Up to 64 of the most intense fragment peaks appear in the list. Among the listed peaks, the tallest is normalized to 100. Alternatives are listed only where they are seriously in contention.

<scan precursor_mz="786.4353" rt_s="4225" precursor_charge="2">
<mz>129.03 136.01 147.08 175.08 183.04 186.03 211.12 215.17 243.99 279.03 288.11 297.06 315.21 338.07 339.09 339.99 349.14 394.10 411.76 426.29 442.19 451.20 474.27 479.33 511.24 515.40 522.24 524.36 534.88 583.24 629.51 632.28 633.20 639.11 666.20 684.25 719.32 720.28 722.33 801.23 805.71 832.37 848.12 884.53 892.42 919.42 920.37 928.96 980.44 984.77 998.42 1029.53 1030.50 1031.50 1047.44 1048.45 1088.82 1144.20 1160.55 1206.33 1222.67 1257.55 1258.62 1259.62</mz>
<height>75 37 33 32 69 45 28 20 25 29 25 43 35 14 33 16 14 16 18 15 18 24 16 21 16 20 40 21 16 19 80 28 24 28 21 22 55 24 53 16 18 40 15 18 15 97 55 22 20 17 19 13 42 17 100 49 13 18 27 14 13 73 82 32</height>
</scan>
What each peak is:
147.08 y1 +K
474.27 y4 +TLL
632.28 y6 +AS
719.32 y7 +S
832.37 y8 +I
919.42 y9 +S
1047.44 y10 +Q
524.36 y10^2
1160.55 y11 +I
1257.55 y12 +P
629.51 y12^2
315.21 b3 +EGQ
129.03 y1-H2O
1029.53 y10-H2O
297.06 b3-H2O
394.10 b4-H2O
722.33 y14^2 or b7-H2O
720.28 y7 isotope
920.37 y9 isotope
1048.45 y10 isotope
Interpretation: EGQPIQSISASTLLK
Conf.: firm
Modifications: none
Chemical formula: C68H118N18O24
Precursor error: -0.4 ppm
Intensity explained: 46%
Cleavages seen: 9 of 14
Stretches of unproven order: E1-Q3, A10-S11, T12-L14

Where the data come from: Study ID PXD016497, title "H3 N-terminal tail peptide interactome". The sample comes from Xenopus laevis. Sample conditions: material: egg extract; extract: biotinylated H3.3 N-terminal tail peptide pull-down, streptavidin beads. The enzyme used for digestion was trypsin. The peptide ions were fragmented by HCD; the mass spectrometer was Orbitrap Fusion. Fragment masses are of low resolution, good to about 0.5 m/z.